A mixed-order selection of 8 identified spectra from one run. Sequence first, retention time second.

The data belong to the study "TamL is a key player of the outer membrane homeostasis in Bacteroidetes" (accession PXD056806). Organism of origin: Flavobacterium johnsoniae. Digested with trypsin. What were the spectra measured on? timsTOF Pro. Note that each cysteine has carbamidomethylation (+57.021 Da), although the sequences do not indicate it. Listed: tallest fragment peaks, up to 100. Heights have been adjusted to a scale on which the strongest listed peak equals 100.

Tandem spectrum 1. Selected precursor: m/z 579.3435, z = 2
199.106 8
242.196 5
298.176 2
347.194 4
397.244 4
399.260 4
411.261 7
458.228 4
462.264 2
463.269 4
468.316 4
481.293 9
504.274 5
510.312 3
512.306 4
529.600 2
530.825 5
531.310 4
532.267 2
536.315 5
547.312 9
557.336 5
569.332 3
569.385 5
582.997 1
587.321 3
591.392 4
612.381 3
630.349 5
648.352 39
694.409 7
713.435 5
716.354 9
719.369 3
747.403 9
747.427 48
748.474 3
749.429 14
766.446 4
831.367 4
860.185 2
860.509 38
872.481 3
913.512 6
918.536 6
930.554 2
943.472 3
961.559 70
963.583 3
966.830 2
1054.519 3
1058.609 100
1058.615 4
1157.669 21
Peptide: VPTIVTTVAEK
Assignment confidence: 99%
Matched peaks: int PT = 199.106, b3 = 298.176, y3 = 347.194, b4 = 411.261, int PTIVT = 512.306, y5 = 547.312, y6-H2O = 630.349, y6 = 648.352, b7-H2O = 694.409, y7 = 747.427, y8 = 860.509, y9 = 961.559, y10 = 1058.609
RT (min): 48.4

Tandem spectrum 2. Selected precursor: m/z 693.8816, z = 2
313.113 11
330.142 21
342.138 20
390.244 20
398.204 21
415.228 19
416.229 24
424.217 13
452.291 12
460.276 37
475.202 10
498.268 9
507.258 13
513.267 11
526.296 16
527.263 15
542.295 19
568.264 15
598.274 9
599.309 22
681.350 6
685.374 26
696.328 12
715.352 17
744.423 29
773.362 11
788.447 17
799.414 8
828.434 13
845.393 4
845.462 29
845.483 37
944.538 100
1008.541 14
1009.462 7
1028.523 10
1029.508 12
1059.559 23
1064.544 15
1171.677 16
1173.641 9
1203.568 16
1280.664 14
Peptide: TNNLVGNITAELK
Assignment confidence: 99%
Matched peaks: b3-NH3 = 313.113, b3 = 330.142, y4 = 460.276, b5 = 542.295, b6 = 599.309, precursor-NH3++ = 685.374, b7-NH3 = 696.328, y7 = 788.447, y8-NH3 = 828.434, y8 = 845.483, y9 = 944.538, y11 = 1171.677
RT (min): 68.9

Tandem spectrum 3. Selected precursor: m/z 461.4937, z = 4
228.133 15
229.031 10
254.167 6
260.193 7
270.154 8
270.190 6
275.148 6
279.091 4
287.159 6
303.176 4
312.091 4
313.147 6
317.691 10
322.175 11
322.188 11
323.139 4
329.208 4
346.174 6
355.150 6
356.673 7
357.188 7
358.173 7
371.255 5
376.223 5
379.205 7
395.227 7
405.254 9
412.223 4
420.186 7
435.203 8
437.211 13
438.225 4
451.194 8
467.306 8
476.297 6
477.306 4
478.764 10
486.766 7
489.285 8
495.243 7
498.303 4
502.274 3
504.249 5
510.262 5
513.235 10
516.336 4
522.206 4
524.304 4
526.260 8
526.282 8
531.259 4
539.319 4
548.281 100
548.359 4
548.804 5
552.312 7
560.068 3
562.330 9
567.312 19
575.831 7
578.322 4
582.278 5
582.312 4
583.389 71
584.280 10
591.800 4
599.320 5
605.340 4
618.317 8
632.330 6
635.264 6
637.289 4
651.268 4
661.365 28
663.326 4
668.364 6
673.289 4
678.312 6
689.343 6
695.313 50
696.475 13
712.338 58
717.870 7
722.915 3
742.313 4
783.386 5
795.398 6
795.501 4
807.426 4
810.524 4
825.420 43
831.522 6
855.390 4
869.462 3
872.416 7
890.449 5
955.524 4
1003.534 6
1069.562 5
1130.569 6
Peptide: LRYDLNDKIQFDFR
Assignment confidence: 99%
Matched peaks: int LN = 228.133, b2 = 270.190, y2 = 322.188, y5++ = 356.673, int NDK = 358.173, b6-H2O++ = 379.205, a3 = 405.254, y3-NH3 = 420.186, y3 = 437.211, y8-NH3++ = 526.260, b4-NH3 = 531.259, b4 = 548.281, y4 = 584.280, y9++ = 591.800, b5 = 661.365, y5-NH3 = 695.313, y5 = 712.338, y6-H2O = 807.426, y6 = 825.420, b7-H2O = 872.416, b7 = 890.449
RT (min): 66.5

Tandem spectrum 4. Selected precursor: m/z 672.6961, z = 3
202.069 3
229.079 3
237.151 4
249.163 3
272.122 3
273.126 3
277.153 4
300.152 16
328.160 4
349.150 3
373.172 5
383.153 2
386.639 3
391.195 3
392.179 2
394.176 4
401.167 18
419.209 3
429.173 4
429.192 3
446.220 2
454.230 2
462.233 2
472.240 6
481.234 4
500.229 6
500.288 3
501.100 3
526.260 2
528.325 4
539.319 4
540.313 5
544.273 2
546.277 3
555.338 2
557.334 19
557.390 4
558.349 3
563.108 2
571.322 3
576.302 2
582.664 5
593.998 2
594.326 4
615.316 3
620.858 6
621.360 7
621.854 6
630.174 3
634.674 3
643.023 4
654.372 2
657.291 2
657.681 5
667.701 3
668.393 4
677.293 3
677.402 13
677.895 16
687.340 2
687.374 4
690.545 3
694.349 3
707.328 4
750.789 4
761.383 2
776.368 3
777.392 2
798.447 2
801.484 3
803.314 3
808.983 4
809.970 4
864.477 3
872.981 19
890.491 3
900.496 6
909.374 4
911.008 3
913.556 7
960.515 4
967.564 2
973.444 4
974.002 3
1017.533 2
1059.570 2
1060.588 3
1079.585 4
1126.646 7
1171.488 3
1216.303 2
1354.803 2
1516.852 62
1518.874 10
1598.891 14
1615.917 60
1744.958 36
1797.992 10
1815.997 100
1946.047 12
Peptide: AEAEVYLNAAALKDPANKK
Assignment confidence: 99%
Matched peaks: b3 = 272.122, int YL = 277.153, int NAAA = 328.160, a4 = 373.172, b4-H2O = 383.153, int YLN = 391.195, int EVY = 392.179, b4 = 401.167, int YLNA = 462.233, a5 = 472.240, b5 = 500.229, y5-NH3 = 540.313, y5 = 557.334, y12++ = 620.858, y12++ M+1 = 621.360, y13-H2O++ = 668.393, y13++ = 677.402, b7 = 776.368, y16-NH3++ = 864.477, y16++ = 872.981, y8 = 913.556, y9-NH3 = 967.564, y11 = 1126.646, y14 = 1516.852, y15-NH3 = 1598.891, y15 = 1615.917, y16 = 1744.958, y17-H2O = 1797.992, y17 = 1815.997
RT (min): 47.3

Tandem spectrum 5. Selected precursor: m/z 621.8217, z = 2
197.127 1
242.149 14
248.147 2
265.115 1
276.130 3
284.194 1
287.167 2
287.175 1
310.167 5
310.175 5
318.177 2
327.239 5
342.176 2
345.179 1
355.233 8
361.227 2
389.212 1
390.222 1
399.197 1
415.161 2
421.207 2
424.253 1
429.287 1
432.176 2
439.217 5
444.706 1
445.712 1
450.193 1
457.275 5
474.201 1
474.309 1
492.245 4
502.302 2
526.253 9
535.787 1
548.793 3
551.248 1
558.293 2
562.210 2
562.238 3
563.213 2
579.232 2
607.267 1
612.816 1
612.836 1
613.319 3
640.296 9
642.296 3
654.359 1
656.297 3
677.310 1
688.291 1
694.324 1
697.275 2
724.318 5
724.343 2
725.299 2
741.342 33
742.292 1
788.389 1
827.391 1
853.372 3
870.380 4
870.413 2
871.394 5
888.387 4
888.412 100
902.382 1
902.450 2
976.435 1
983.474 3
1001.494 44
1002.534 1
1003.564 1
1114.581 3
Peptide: GALIFTNSEYK
Assignment confidence: 99%
Matched peaks: b3 = 242.149, y2 = 310.175, a4 = 327.239, b4 = 355.233, y3-H2O = 421.207, y3 = 439.217, y7++ = 444.706, a5 = 474.309, y8-H2O++ = 492.245, b5 = 502.302, y4 = 526.253, y9-H2O++ = 548.793, precursor-H2O++ = 612.816, precursor-NH3++ = 613.319, y5 = 640.296, y6-NH3 = 724.318, y6 = 741.342, y7-H2O = 870.413, y7-NH3 = 871.394, y7 = 888.412, y8-H2O = 983.474, y8 = 1001.494, y9 = 1114.581
RT (min): 53.2

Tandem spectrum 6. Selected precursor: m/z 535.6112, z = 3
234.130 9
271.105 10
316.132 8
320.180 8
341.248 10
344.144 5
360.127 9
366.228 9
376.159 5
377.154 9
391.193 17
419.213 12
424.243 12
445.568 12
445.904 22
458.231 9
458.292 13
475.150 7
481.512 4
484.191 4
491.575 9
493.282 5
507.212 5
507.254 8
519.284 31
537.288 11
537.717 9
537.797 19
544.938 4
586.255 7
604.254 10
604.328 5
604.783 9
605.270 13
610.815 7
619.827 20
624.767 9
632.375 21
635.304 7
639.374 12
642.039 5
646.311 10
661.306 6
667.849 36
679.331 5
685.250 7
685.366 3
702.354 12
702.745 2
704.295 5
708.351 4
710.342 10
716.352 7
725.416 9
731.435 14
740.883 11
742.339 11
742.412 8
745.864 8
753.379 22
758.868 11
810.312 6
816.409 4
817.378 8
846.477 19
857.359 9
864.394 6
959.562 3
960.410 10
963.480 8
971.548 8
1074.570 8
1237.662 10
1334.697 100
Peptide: VGNPYDLDVIKSER
Assignment confidence: 99%
Matched peaks: int DLD = 344.144, y6++ = 366.228, y3 = 391.193, y11+++ = 445.568, int YDLD = 507.212, y4 = 519.284, y9++ = 537.797, y10-NH3++ = 610.815, y5 = 632.375, y11++ = 667.849, y12-NH3++ = 716.352, y6 = 731.435, b7-NH3 = 742.339, y13++ = 753.379, y7 = 846.477, b8-NH3 = 857.359, y8 = 959.562, y9 = 1074.570, y10 = 1237.662, y11 = 1334.697
RT (min): 51.2

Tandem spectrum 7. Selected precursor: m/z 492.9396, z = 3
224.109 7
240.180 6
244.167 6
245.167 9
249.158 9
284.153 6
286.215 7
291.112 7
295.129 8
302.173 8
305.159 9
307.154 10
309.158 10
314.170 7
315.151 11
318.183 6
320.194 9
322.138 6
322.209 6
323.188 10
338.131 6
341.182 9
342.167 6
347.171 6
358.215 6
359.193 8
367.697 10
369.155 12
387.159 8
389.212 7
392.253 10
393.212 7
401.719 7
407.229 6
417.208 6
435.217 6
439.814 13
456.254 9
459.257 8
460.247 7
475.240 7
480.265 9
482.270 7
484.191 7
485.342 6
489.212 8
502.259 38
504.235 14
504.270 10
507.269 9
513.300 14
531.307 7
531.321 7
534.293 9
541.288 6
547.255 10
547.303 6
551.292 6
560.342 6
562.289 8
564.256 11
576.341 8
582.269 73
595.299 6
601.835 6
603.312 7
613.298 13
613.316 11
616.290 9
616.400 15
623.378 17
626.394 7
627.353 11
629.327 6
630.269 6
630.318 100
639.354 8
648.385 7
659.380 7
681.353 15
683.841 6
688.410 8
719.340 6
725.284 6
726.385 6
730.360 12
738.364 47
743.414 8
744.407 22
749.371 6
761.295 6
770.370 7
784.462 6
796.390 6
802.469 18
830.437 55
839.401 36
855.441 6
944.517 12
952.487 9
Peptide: VASYILSLQGSNPK
Assignment confidence: 99%
Matched peaks: y2 = 244.167, y6-NH3++ = 307.154, int ASY = 322.138, y3-NH3 = 341.182, y3 = 358.215, y11+++ = 407.229, y5 = 502.259, b5 = 534.293, y11-NH3++ = 601.835, y6-NH3 = 613.298, y6 = 630.318, y7-NH3 = 726.385, y7 = 743.414, y8 = 830.437
RT (min): 58.6

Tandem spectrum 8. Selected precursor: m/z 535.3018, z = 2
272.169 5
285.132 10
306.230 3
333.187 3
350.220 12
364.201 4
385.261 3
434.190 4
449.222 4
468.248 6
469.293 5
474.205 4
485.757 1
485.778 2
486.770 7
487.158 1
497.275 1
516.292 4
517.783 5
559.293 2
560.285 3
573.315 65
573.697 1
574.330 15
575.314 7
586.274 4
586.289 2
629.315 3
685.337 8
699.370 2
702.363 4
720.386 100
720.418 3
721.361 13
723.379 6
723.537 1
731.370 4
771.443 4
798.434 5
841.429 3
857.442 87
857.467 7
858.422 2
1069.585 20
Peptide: VIHFGMIPR
Assignment confidence: 99%
Matched peaks: y2 = 272.169, int HF = 285.132, b3 = 350.220, y3 = 385.261, int FGMI = 449.222, y4 = 516.292, y5 = 573.315, b6 = 685.337, y6 = 720.386, b7 = 798.434, y7 = 857.442
RT (min): 53.5